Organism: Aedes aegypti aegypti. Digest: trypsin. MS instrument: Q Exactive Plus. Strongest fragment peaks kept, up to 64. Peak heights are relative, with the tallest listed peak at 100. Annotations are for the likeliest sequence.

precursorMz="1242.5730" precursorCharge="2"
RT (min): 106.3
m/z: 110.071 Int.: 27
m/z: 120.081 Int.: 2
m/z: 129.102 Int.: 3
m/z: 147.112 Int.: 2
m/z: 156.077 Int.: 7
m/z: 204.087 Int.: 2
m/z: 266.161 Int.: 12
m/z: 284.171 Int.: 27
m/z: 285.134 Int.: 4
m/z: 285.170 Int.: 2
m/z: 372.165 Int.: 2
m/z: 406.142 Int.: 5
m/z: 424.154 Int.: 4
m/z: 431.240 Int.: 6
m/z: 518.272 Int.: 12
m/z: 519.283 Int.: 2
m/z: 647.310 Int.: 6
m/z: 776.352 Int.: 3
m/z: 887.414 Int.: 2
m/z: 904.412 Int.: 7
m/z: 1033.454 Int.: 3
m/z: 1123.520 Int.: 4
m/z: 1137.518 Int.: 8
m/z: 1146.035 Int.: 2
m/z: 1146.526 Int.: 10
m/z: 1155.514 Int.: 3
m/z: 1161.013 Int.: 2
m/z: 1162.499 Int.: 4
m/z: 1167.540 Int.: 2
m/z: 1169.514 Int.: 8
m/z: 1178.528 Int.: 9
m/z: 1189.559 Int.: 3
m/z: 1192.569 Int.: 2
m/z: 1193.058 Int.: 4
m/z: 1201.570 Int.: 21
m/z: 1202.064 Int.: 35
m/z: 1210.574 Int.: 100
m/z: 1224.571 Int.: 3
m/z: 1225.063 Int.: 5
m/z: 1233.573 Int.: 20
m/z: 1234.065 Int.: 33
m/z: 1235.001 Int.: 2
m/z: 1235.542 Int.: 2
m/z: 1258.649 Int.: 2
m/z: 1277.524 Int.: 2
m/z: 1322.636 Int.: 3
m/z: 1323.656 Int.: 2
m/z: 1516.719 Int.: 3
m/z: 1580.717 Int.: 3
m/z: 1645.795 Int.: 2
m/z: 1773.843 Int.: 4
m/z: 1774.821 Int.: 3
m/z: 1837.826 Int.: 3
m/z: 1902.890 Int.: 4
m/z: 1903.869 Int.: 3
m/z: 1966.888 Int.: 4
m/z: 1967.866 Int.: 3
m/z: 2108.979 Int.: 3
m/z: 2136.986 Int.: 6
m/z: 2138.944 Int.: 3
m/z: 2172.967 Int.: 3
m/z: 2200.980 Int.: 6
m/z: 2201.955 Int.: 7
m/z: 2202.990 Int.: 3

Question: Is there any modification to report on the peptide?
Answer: Yes. Modification list: oxidation on M3.

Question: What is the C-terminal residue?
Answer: Lysine, written K.

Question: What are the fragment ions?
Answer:
110.071,H immonium
120.081,F immonium
129.102,y1-18
147.112,y1
266.161,y2-18
284.171,y2
285.134,int(FH)
372.165,int(SFH)
406.142,b3-18
424.154,b3
431.240,y3
518.272,y4
647.310,y5
776.352,y6
887.414,y15^2+
904.412,y8
1033.454,y9
1161.013,b20-17^2+
1162.499,y10
1169.514,b20^2+
1210.574,prec-64^2+
1233.573,prec-18^2+
1234.065,prec-17^2+
1277.524,y11
1322.636,b11
1516.719,b13-64
1580.717,b13
1645.795,y14
1773.843,y15
1837.826,b16
1966.888,b17
2172.967,a19
2200.980,b19

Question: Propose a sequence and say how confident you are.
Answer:
- EFM[+15.9949]VSTQVLRDEEGAEESFHK [very strong]

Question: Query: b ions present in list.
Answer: b3, b11, b13, b16, b17, b19 and b20.

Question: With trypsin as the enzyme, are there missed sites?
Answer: 1 missed, following R10.

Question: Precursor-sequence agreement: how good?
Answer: Calculated m/z: 1242.5710; error: +1.6 ppm.

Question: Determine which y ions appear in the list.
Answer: y1, y2, y3, y4, y5, y6, y8, y9, y10, y11, y14 and y15.